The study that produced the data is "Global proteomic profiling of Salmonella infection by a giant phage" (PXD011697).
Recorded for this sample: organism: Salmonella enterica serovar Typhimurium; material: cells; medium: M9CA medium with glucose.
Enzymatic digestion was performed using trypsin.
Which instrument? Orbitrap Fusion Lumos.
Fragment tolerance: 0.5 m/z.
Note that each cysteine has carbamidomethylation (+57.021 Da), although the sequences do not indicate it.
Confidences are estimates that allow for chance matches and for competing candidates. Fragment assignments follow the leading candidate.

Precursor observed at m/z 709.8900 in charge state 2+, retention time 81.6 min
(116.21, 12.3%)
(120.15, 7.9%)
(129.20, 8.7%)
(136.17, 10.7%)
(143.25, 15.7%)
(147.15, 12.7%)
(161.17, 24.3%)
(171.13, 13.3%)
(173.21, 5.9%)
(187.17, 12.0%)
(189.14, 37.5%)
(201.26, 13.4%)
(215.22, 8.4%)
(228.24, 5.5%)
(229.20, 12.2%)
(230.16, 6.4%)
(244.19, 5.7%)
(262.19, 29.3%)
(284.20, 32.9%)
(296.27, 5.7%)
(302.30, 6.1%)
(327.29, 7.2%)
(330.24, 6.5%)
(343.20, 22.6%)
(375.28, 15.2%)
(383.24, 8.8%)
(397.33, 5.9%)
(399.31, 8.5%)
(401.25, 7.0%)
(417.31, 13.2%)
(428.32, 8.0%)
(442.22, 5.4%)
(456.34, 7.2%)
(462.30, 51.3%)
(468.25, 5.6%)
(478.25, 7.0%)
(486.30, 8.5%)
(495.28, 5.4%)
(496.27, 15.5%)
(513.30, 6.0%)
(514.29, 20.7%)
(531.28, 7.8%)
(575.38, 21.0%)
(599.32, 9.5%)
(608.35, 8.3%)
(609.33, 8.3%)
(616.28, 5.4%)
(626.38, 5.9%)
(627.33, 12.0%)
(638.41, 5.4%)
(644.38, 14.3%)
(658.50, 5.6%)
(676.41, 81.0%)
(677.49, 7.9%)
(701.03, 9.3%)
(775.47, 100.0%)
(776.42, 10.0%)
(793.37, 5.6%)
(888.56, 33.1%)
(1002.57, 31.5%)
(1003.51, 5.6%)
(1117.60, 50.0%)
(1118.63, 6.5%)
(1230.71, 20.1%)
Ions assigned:
mz,ion
147.15,y1
262.19,y2
375.28,y3
462.30,y4
575.38,y5
676.41,y6
775.47,y7
888.56,y8
1002.57,y9
1117.60,y10
1230.71,y11
189.14,b2
302.30,b3
417.31,b4
531.28,b5
644.38,b6
129.20,y1-H2O
244.19,y2-H2O
658.50,y6-H2O
171.13,b2-H2O
284.20,b3-H2O
399.31,b4-H2O
513.30,b5-H2O
514.29,b5-NH3
626.38,b6-H2O
627.33,b6-NH3
161.17,a2
701.03,p-H2O^2
677.49,y6+i
776.42,y7+i
1003.51,y9+i
1118.63,y10+i
Peptide: STLDNLVTLSIDK
Probability: 99%
Mods: none
Calculated mass: 1417.7664 Da
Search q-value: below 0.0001
Measured neutral mass: 1417.765 Da
Order not shown by the fragments: S1-T2